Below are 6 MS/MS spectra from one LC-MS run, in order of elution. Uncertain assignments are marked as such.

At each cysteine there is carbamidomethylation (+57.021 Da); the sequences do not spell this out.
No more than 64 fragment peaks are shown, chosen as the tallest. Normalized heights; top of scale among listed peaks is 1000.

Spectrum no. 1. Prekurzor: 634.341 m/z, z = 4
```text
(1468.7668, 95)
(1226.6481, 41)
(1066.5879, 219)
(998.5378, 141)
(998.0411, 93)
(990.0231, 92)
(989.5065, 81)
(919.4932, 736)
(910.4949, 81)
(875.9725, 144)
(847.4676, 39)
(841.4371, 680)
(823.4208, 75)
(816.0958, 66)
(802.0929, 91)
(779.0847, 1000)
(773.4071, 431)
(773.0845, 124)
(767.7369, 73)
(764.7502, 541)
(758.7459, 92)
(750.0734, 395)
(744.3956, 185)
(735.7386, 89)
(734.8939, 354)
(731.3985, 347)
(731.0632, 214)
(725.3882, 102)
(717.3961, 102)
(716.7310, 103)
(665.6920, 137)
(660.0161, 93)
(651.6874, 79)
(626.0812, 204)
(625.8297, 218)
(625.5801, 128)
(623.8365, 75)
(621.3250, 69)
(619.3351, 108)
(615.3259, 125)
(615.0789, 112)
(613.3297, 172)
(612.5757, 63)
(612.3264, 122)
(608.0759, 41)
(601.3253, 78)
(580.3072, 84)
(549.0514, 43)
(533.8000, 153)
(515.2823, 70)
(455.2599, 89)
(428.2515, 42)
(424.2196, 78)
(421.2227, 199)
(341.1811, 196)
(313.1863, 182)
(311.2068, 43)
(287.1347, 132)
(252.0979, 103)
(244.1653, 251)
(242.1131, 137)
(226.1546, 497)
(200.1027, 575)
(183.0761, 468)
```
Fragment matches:
183.0761	b2-NH3
200.1027	b2
226.1546	y2-H2O
242.1131	internal SGP
244.1653	y2
287.1347	b3
313.1863	y3-H2O
341.1811	internal SGPV
421.2227	y8(2+)
428.2515	y4
455.2599	internal KPQT
515.2823	y5
533.8000	y10(2+)
613.3297	y18(3+)
725.3882	b15-H2O(2+)
734.8939	y14(2+)
744.3956	y7
841.4371	y8
847.4676	y16(2+)
875.9725	y17(2+)
910.4949	y18-H2O(2+)
919.4932	y18(2+)
1066.5879	y10
1468.7668	y14
Sequence: AQSGPVRSGPKPFSAPKPQTSPSPK at M+1
Est. probability: 0.80
Other contenders: AQSGPVR(cit)SGPKPFSAPKPQTSPSPK 0.10

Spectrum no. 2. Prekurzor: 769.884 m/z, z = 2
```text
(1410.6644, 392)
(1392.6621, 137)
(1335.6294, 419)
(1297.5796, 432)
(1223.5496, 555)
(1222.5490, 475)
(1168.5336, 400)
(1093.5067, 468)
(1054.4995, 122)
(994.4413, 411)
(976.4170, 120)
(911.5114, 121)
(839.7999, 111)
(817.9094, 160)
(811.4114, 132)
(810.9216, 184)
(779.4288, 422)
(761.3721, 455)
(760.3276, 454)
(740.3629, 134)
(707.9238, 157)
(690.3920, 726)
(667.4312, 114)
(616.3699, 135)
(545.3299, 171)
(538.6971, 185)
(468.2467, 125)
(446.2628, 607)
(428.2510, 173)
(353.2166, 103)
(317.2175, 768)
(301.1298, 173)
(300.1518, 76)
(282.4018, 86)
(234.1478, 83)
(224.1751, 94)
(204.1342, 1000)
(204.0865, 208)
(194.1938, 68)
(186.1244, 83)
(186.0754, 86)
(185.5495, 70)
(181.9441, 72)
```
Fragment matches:
186.1244	y2-H2O
204.1342	y2
224.1751	b2-H2O
317.2175	y3
353.2166	b3-H2O
428.2510	y4-H2O
446.2628	y4
468.2467	b4-NH3
545.3299	y5
616.3699	y6
760.3276	b6
761.3721	parent-NH3(2+)
779.4288	y7
976.4170	b8-H2O
994.4413	b8
1054.4995	y9
1093.5067	b9
1168.5336	y10
1222.5490	b10
1223.5496	b10 M+1
1297.5796	y11
1335.6294	b11
1392.6621	b12
1410.6644	y12
Sequence: KLENCN(deam)YAVELGK
Est. probability: 0.50
Other contenders: KIENCN(deam)YAVELGK 0.50

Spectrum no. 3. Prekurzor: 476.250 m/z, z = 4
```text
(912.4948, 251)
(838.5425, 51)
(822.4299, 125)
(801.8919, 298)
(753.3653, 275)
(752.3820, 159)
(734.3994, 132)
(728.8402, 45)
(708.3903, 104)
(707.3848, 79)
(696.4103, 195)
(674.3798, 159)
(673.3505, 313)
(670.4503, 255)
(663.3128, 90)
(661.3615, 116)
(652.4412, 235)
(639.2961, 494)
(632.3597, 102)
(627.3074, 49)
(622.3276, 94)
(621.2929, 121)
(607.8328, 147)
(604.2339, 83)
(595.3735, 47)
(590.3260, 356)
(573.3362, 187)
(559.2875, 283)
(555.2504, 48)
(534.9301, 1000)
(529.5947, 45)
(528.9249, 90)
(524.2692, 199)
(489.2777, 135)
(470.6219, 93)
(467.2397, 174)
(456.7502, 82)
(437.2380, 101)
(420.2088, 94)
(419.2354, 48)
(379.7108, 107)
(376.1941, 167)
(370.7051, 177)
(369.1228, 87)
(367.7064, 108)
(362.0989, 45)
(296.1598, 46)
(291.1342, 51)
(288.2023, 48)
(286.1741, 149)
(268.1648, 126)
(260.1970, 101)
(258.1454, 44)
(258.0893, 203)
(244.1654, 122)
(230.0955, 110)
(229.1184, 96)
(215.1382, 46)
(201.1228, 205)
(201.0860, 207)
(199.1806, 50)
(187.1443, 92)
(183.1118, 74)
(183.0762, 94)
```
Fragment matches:
183.1118	b2-H2O
201.1228	b2
258.1454	y2-H2O
456.7502	y7(2+)
534.9301	y13(3+)
559.2875	y4
607.8328	y10(2+)
673.3505	y11(2+)
753.3653	y12(2+)
801.8919	y13(2+)
912.4948	y7
Sequence: LSVPCMSSKPQKPWEK
Est. probability: 0.90
Other contenders: n/a
Elemental formula: C84H136N22O24S2
Monoisotopic mass: 1900.9539 Da
Matched intensity: 31%
Cleavages seen: 7 of 15

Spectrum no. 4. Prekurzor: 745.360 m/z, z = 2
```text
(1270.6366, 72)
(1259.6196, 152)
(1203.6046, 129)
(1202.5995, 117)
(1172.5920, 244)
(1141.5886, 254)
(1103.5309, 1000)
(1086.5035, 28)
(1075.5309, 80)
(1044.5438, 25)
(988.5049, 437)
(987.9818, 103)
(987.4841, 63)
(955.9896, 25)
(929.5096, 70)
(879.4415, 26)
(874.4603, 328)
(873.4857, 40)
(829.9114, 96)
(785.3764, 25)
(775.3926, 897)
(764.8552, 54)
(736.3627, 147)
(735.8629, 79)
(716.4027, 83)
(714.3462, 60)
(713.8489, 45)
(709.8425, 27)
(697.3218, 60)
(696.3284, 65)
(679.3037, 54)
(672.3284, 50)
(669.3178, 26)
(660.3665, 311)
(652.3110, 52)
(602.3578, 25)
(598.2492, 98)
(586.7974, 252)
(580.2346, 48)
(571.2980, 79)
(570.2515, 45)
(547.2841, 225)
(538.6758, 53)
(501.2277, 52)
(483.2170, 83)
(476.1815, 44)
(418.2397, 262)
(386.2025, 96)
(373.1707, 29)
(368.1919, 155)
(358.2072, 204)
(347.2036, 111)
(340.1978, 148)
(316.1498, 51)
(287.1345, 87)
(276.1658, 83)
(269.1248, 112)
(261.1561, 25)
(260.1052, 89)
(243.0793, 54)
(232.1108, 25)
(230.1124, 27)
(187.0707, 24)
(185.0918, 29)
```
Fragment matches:
230.1124	b3
269.1248	b4-H2O
276.1658	y2
287.1345	b4
347.2036	y3
358.2072	a5
368.1919	b5-H2O
373.1707	internal TGVD
386.2025	b5
418.2397	y4
483.2170	b6-H2O
501.2277	b6
547.2841	y5
598.2492	b7-NH3
660.3665	y6
672.3284	y13-NH3(2+)
696.3284	b8-H2O
714.3462	b8
735.8629	parent-H2O(2+)
736.3627	parent-H2O(2+) M+1
775.3926	y7
874.4603	y8
988.5049	y9
1086.5035	y10-NH3
1103.5309	y10
1202.5995	y11
1203.6046	y11 M+1
1259.6196	y12
Sequence: AGTGVDNVDLEAATR at M+1
Est. probability: 0.90
Other contenders: n/a
Elemental formula: C60H101N19O25
Monoisotopic mass: 1487.7216 Da
Matched intensity: 68%
Cleavages seen: 11 of 14
Probable second peptide in the scan: VCSEVLQM(ox)EPDNVNALKDR, 3+, precursor 745.02. Ions: b2 260.1052, b4 476.1815, y5 602.3578, y6 716.4027, y8 929.5096, y9 1044.5438, y10 1141.5886, y11 1270.6366

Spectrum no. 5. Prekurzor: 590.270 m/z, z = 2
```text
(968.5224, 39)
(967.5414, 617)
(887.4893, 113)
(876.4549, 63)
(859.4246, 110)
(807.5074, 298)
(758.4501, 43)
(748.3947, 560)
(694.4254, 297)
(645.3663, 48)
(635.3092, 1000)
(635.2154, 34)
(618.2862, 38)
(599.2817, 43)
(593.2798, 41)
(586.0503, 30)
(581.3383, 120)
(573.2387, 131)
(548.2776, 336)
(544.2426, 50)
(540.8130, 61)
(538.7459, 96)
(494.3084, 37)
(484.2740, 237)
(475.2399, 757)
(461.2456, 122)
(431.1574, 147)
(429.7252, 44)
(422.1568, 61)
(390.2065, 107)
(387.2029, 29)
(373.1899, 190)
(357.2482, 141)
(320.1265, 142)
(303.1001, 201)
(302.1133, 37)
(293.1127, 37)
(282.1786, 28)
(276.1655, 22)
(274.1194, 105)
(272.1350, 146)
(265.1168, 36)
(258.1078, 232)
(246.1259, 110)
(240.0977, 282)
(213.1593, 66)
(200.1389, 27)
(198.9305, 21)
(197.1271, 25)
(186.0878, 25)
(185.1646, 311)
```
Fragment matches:
276.1655	y2
390.2065	y3
429.7252	y8-H2O(2+)
461.2456	y4
548.2776	y5
618.2862	y6-NH3
635.3092	y6
748.3947	y7
859.4246	y8-NH3
876.4549	y8
Sequence: (carb)-MEQLSSANTR
Est. probability: 0.90
Other contenders: n/a
Elemental formula: C45H78N16O19S
Monoisotopic mass: 1178.5350 Da
Matched intensity: 30%
Cleavages seen: 7 of 9

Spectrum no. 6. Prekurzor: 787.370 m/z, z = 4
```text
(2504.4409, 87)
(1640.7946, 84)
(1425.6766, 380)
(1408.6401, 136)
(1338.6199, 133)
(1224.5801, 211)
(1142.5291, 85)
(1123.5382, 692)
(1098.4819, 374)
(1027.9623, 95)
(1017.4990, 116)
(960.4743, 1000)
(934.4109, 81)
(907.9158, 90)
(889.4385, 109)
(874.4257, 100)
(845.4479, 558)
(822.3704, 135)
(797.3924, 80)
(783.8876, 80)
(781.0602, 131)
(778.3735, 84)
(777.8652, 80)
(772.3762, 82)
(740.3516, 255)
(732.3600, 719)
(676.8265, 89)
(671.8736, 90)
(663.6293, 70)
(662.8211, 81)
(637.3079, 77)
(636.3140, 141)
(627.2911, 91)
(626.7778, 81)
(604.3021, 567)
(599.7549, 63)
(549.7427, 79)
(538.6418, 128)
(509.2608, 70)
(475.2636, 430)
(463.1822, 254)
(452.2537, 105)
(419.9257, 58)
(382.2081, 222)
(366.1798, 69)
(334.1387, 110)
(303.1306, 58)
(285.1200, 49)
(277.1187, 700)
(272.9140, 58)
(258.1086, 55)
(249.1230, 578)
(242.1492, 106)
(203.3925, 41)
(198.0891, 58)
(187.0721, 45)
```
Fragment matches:
187.0721	internal EG
242.1492	internal QL
249.1230	a2
258.1086	internal QE
277.1187	b2
285.1200	internal SNT-H2O
303.1306	internal SNT
334.1387	b3
382.2081	internal QPGV
463.1822	b4
475.2636	y4
549.7427	b10(2+)
604.3021	y5
626.7778	b12(2+)
732.3600	y6
740.3516	b14(2+)
845.4479	y7
960.4743	y8
1098.4819	b10
1123.5382	y9
1142.5291	b21-NH3(2+)
1224.5801	y10
1338.6199	y11
1408.6401	y12-NH3
1425.6766	y12
Sequence: FEGEPATHTQPGVQLQSNTYDLQESNVR at M+1
Est. probability: 0.55
Other contenders: FEGEPATHTQPGVQLQ(deam)SNTYDLQESNVR 0.25; FEGEPATHTQPGVQ(deam)LQSNTYDLQESNVR 0.05

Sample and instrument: Taxonomy: Homo sapiens. Conditions of this sample: material: exosomes (extracellular vesicles) from AML blasts; clinical group: acute myeloid leukemia; method: LC-MS/MS, Q Exactive. The proteins underwent trypsin digestion. The data were collected using HCD fragmentation.